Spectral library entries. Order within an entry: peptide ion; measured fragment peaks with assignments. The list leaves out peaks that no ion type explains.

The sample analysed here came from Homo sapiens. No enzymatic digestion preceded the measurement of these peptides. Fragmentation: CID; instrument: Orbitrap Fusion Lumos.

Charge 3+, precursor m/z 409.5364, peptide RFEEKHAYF
120.080 8 (imm. F)
166.086 20 (y1)
333.173 3 (y5²⁺)
397.696 8 (y6²⁺)
433.220 11 (b3)
449.730 18 (b7²⁺)
500.264 13 (internal-KHAY)
522.258 8 (b8-H2O²⁺)
531.261 100 (b8²⁺)
562.261 8 (b4)
Match probability: 0.99